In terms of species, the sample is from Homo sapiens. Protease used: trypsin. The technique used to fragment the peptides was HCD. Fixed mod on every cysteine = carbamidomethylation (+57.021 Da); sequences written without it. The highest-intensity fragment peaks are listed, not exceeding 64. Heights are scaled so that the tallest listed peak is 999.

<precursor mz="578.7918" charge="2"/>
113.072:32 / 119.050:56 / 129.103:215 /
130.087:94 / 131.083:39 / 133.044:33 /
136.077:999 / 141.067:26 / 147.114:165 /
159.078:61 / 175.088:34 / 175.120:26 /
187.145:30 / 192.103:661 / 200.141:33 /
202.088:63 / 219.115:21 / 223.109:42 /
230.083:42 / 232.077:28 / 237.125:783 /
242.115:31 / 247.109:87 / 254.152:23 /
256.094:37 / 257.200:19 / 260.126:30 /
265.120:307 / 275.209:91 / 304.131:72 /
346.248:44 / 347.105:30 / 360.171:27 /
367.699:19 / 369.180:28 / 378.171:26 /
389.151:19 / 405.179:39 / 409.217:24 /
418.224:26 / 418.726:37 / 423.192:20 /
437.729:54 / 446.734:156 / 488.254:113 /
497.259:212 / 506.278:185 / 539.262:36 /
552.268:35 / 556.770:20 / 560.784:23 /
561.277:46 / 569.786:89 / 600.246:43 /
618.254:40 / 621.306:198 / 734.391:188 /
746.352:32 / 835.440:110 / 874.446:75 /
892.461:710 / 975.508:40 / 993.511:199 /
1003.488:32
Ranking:
  YTGTLDCAKK (very strong)
PTMs: only the fixed ones
Formula: C49H81N13O17S
Cleavages seen: 9 of 9
Organism: Homo sapiens
Fragment ions:
ion	m/z
y1-H2O	129.103
y1-NH3	130.087
internal TG-CO	131.083
imm(C(cam))	133.044
imm(Y)	136.077
internal TG-H2O	141.067
y1	147.114
internal TG	159.078
internal AK	200.141
internal CA	232.077
a2	237.125
internal TGT-H2O	242.115
b2-H2O	247.109
y2-H2O	257.200
internal TGT	260.126
b2	265.120
y2	275.209
b3-H2O	304.131
y3	346.248
internal DCA	347.105
internal CAK	360.171
y6²⁺	367.699
internal LDC	389.151
b4-H2O	405.179
y7-H2O²⁺	409.217
y7²⁺	418.224
b4	423.192
y8-H2O²⁺	437.729
y8²⁺	446.734
y9-H2O²⁺	488.254
y9²⁺	497.259
y4	506.278
parent-H2O²⁺	569.786
y5	621.306
y6	734.391
y7	835.440
y8-H2O	874.446
y8	892.461
y9-H2O	975.508
y9	993.511